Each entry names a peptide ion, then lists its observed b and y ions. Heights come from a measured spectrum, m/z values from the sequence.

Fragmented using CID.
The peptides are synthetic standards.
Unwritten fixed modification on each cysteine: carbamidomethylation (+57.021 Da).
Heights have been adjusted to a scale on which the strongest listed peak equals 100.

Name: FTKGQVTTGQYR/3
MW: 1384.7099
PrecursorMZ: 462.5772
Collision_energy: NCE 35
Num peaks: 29
175.119 9 y1
189.113 1 b3^2+
233.624 1 y3^2+
249.123 8 b2
262.135 5 y4^2+
312.659 37 y5^2+
331.187 21 b6^2+
338.182 11 y2
363.182 38 y6^2+
377.218 12 b3
381.711 60 b7^2+
432.235 25 b8^2+
434.240 9 b4
466.241 3 y3
476.746 2 y8^2+
505.257 2 y9^2+
523.262 89 y4
562.298 12 b5
569.304 22 y10^2+
606.306 5 b11^2+
619.828 9 y11^2+
624.310 100 y5
661.367 27 b6
725.358 23 y6
762.414 15 b7
824.426 1 y7
863.462 2 b8
920.484 1 b9
1009.506 1 y9

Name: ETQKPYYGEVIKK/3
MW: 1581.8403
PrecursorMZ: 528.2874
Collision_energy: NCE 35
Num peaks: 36
147.113 1 y1
231.098 2 b2
244.129 8 b4^2+
244.184 8 y4^2+
275.208 8 y2
292.656 1 b5^2+
308.705 5 y5^2+
337.216 33 y6^2+
359.156 1 b3
374.187 1 b6^2+
388.292 27 y3
418.747 39 y7^2+
455.719 2 b7^2+
484.230 3 b8^2+
487.251 42 b4
487.360 42 y4
500.279 6 y8^2+
548.751 80 b9^2+
548.805 80 y9^2+
584.304 1 b5
598.285 5 b10^2+
612.853 64 y10^2+
616.403 22 y5
673.424 100 y6
676.882 25 y11^2+
718.875 26 b12^2+
727.406 8 y12^2+
747.367 3 b6
836.488 22 y7
910.430 2 b7
967.452 1 b8
999.551 1 y8
1096.495 3 b9
1096.604 3 y9
1195.563 1 b10
1308.647 1 b11

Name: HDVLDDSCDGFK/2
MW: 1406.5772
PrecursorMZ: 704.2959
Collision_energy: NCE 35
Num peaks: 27
253.093 40 b2
294.181 2 y2
348.153 1 b6^2+
351.203 30 y3
352.162 28 b3
357.150 1 y6^2+
391.669 1 b7^2+
465.246 19 b4
466.230 8 y4
472.177 1 y8^2+
528.719 1 y9^2+
529.198 1 b9^2+
580.273 28 b5
626.260 5 y5
631.243 1 b11^2+
695.299 100 b6
713.292 32 y6
782.332 4 b7
828.319 43 y7
942.362 3 b8
943.346 52 y8
1056.430 68 y9
1057.389 68 b9
1114.411 8 b10
1155.499 73 y10
1261.479 11 b11
1270.526 41 y11

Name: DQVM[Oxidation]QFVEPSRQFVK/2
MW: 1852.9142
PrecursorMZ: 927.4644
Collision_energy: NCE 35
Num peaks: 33
343.161 2 b3
393.250 2 y3
431.251 1 y7^2+
490.197 4 b4
521.308 2 y4
545.306 1 y9^2+
618.255 3 b5
667.314 2 b11^2+
677.409 3 y5
682.870 3 y11^2+
731.343 5 b12^2+
756.387 10 y12^2+
764.441 4 y6
765.324 8 b6
804.877 9 b13^2+
805.922 9 y13^2+
854.412 10 b14^2+
861.494 100 y7
864.392 10 b7
869.951 63 y14^2+
990.537 27 y8
993.435 9 b8
1089.605 16 y9
1090.487 10 b9
1177.519 1 b10
1236.674 10 y10
1333.620 3 b11
1364.732 5 y11
1461.679 2 b12
1511.767 2 y12
1608.748 4 b13
1610.836 1 y13
1707.816 5 b14

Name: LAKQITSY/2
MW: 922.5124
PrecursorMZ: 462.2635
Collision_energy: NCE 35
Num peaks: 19
182.081 57 y1
185.128 24 b2
221.145 1 b4^2+
269.113 86 y2
277.687 1 b5^2+
313.223 4 b3
328.211 3 b6^2+
370.161 54 y3
370.203 54 y6^2+
371.727 13 b7^2+
405.721 1 y7^2+
441.282 10 b4
483.245 4 y4
554.366 79 b5
611.304 17 y5
655.414 93 b6
739.398 100 y6
742.446 64 b7
810.436 24 y7